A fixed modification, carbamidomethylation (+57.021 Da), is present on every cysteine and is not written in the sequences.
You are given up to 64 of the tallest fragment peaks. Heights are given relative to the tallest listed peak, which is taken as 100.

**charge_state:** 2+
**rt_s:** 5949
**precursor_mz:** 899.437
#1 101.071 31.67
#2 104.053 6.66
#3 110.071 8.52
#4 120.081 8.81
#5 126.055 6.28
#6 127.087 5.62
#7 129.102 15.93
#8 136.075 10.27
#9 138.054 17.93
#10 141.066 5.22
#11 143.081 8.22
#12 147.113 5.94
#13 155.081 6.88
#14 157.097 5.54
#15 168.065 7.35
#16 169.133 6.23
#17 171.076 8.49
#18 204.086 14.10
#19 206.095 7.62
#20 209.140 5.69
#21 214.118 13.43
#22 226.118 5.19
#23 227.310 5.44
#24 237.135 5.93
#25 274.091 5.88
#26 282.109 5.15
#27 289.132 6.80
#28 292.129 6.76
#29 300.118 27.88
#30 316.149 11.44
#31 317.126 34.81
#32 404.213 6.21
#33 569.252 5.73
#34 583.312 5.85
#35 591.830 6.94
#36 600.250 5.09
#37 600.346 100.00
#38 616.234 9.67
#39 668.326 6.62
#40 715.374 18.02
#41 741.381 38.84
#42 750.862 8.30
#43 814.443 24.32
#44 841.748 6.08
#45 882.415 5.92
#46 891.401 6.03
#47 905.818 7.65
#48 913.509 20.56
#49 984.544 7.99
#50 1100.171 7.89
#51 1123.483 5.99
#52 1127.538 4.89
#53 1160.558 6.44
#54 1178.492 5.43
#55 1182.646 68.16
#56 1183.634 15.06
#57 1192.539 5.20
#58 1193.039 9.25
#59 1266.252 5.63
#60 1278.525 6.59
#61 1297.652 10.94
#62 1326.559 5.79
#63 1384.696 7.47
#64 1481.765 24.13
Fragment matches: 600.346 = y5, 715.374 = y6 +D, 814.443 = y7 +V, 913.509 = y8 +V, 984.544 = y9 +A, 1182.646 = y11 +PT, 591.830 = y11 2+, 1297.652 = y12 +D, 1384.696 = y13 +S, 1481.765 = y14 +P, 741.381 = y14 2+, 317.126 = b3 +MGQ, 616.234 = b6 +PSD, 583.312 = y5-NH3, 289.132 = a3, 226.118 = QP internal, 282.109 = PSD-H2O internal, 300.118 = PSD internal, 569.252 = PSDPTA internal, 101.071 = imm Q, 104.053 = imm M
Top candidate: MGQPSDPTAVVDPQTRV 0.90
Modifications: none
Formula: C75H124N22O27S
Calculated monoisotopic mass: 1796.8727 Da
Matched intensity: 58%
Cleavages seen: 9 of 16
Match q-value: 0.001
Protein's organism: Homo sapiens
Cleavage: one end was not made by the enzyme
Residues whose order the peaks leave open: M1-Q3, P7-T8, P13-V17

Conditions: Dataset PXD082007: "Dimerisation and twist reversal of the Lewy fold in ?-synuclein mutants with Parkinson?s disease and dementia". Taxon: Homo sapiens. Sample details: material: brain; extract: sarkosyl-insoluble fraction; method: label-free LC-MS/MS, Q Exactive Plus. Digestion enzyme: trypsin. Acquired with HCD fragmentation.